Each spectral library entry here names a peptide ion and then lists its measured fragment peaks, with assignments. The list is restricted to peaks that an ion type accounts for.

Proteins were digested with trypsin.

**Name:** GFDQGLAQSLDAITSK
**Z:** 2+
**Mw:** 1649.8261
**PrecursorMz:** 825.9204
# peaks
- 120.08 : 234 = imm. F
- 177.10 : 336 = a2
- 205.10 : 207 = b2
- 234.14 : 125 = y2
- 244.09 : 173 = int(DQ)
- 263.10 : 58 = int(FD)
- 299.17 : 64 = int(QGL)
- 301.11 : 165 = int(DQG)
- 320.13 : 231 = b3
- 335.19 : 424 = y3
- 505.20 : 71 = b5
- 519.31 : 215 = y5
- 634.34 : 230 = y6
- 747.43 : 146 = y7
- 834.46 : 510 = y8
- 945.49 : 243 = y9-NH3
- 962.51 : 442 = y9
- 1015.54 : 85 = y10-H2O
- 1033.55 : 999 = y10
- 1146.64 : 201 = y11
- 1203.66 : 549 = y12
- 1313.70 : 92 = y13-H2O
- 1314.68 : 69 = y13-NH3
END
P(correct): 0.99

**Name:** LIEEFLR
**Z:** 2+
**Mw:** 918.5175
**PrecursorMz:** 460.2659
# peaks
- 102.05 : 15 = imm. E
- 120.08 : 83 = imm. F
- 158.09 : 13 = y1-NH3
- 175.12 : 123 = y1
- 199.18 : 475 = a2
- 215.14 : 24 = int(IE-CO)
- 227.17 : 78 = b2
- 243.13 : 24 = int(IE)
- 271.18 : 48 = y2-NH3
- 288.20 : 31 = y2
- 435.27 : 91 = y3
- 564.31 : 169 = y4
- 675.34 : 104 = y5-H2O
- 693.36 : 999 = y5
- 806.44 : 214 = y6
END
P(correct): 0.99

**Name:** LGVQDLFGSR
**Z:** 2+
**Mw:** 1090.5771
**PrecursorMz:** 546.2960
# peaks
- 101.07 : 134 = imm. Q
- 120.08 : 104 = imm. F
- 171.11 : 259 = b2
- 175.12 : 76 = y1
- 228.13 : 82 = int(VQ)
- 270.18 : 107 = b3
- 285.15 : 51 = int(GVQ)
- 302.15 : 37 = y3-NH3
- 319.17 : 176 = y3
- 449.21 : 45 = y4-NH3
- 466.24 : 319 = y4
- 579.33 : 369 = y5
- 694.35 : 999 = y6
- 804.40 : 250 = y7-H2O
- 805.38 : 281 = y7-NH3
- 822.41 : 905 = y7
- 921.48 : 95 = y8
- 978.50 : 533 = y9
END
P(correct): 0.99

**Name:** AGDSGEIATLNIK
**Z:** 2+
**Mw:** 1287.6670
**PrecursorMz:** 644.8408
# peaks
- 147.11 : 541 = y1
- 331.13 : 128 = b4
- 374.24 : 298 = y3
- 487.33 : 203 = y4
- 588.37 : 424 = y5
- 659.41 : 999 = y6
- 772.49 : 803 = y7
- 901.53 : 271 = y8
- 958.56 : 612 = y9
END
P(correct): 0.99